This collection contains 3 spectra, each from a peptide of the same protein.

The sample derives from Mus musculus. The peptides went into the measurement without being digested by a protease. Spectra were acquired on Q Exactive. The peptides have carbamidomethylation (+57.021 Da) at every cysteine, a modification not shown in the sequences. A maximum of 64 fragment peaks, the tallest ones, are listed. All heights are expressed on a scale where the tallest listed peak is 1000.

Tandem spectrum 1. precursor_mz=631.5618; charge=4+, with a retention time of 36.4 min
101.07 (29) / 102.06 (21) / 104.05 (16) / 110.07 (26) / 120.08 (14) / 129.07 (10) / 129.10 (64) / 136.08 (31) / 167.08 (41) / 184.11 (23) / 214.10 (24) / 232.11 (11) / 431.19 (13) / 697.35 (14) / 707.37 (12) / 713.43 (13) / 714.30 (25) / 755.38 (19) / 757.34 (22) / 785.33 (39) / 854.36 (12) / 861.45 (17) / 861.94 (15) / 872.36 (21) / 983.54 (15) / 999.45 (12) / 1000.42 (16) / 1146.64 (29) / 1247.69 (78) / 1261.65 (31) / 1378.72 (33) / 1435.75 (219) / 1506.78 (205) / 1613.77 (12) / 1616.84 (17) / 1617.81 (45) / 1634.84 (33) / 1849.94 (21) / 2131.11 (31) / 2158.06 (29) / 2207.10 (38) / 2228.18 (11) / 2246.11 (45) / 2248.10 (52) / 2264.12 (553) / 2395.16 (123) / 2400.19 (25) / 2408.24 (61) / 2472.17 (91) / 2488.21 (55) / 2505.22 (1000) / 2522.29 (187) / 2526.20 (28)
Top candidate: QMGSNRGASQAGMTGYGRPRQIIS
Posterior probability: 0.99
Marked peaks:
713.43,y6+
1146.64,y10+
1247.69,y11+
1378.72,y12+
1435.75,y13+
1506.78,y14+
1634.84,y15+
861.45,y16++
1849.94,y18+
707.37,y20+++
2207.10,y21+
2264.12,y22+
755.38,y22+++
2395.16,y23+
1616.84,y15-H2O+
1617.81,y15-NH3+
2246.11,y22-H2O+
714.30,b7-NH3+
785.33,b8-NH3+
872.36,b9-NH3+
999.45,b10-H2O+
1000.42,b10-NH3+
2400.19,b23-H2O+
101.07,a1+
232.11,a2+
129.07,int(GA)
104.05,imm M
136.08,imm Y

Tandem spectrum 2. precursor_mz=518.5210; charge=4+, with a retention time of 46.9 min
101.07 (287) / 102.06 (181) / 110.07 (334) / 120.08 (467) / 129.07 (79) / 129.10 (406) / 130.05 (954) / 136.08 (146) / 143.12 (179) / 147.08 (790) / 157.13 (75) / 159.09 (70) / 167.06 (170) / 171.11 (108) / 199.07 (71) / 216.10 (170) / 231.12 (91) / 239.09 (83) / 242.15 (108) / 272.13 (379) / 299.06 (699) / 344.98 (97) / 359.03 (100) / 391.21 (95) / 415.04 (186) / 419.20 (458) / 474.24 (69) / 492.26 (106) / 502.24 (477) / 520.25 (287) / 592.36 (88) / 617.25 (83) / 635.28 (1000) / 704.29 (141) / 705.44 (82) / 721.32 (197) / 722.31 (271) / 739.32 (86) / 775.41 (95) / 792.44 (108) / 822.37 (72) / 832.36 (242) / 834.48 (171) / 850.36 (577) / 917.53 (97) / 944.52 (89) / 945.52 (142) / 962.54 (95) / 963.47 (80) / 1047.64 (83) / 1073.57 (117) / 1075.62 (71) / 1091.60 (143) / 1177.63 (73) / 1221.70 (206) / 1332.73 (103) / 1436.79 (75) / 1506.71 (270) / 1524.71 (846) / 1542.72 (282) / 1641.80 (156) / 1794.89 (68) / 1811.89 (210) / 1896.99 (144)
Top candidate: RDFTDSQLQEGKHVIGLQ
Posterior probability: 0.99
Marked peaks:
147.08,y1+
1221.70,y11+
1436.79,y13+
272.13,b2+
419.20,b3+
520.25,b4+
635.28,b5+
722.31,b6+
850.36,b7+
1542.72,b13+
1641.80,b14+
1811.89,b16+
129.07,y1-H2O+
130.05,y1-NH3+
242.15,y2-H2O+
834.48,y8-NH3+
962.54,y9-H2O+
1332.73,y12-NH3+
502.24,b4-H2O+
704.29,b6-H2O+
832.36,b7-H2O+
1524.71,b13-H2O+
1794.89,b16-NH3+
391.21,a3+
492.26,a4+
822.37,a7+
143.12,int(IG-CO)
171.11,int(IG)
216.10,int(SQ)
102.06,imm E
110.07,imm H
120.08,imm F

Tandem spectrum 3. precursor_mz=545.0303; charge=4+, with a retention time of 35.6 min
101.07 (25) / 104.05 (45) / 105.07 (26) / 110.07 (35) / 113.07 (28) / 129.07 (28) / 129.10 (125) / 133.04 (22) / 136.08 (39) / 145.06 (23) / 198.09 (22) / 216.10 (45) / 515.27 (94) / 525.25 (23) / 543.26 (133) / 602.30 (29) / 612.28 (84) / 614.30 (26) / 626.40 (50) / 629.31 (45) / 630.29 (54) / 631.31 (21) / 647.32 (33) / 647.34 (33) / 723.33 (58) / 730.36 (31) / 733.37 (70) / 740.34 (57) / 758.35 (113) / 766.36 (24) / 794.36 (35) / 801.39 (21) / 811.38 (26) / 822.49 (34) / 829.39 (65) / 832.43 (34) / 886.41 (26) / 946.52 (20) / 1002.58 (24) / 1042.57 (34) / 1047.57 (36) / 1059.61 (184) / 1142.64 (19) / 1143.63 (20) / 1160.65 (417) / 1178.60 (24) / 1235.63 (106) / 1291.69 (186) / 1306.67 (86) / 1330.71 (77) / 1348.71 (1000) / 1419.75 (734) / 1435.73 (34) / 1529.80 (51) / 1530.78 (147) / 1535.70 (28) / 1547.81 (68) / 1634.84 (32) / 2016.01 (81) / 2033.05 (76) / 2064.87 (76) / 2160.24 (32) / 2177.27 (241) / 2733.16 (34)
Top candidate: GSNRGASQAGMTGYGRPRQII
Posterior probability: 0.99
Marked peaks:
626.40,y5+
1002.58,y8+
1059.61,y9+
1160.65,y10+
1291.69,y11+
1348.71,y12+
1419.75,y13+
1547.81,y14+
1634.84,y15+
2033.05,y19+
145.06,b2+
543.26,b6+
630.29,b7+
758.35,b8+
829.39,b9+
886.41,b10+
822.49,y7-NH3+
1042.57,y9-NH3+
1142.64,y10-H2O+
1143.63,y10-NH3+
1330.71,y12-H2O+
1529.80,y14-H2O+
1530.78,y14-NH3+
2016.01,y19-NH3+
525.25,b6-H2O+
612.28,b7-H2O+
740.34,b8-H2O+
811.38,b9-H2O+
515.27,a6+
602.30,a7+
730.36,a8+
801.39,a9+
129.07,int(GA)
198.09,int(SQ-H2O)
216.10,int(SQ)
104.05,imm M
136.08,imm Y

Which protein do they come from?
Transgelin (Tagln, P37804).

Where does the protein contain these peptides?
RDFTDSQLQEGKHVIGLQ (161-178), QMGSNRGASQAGMTGYGRPRQIIS (178-201), GSNRGASQAGMTGYGRPRQII (180-200).

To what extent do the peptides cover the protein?
The protein has 201 residues and they cover 41 of them (20%).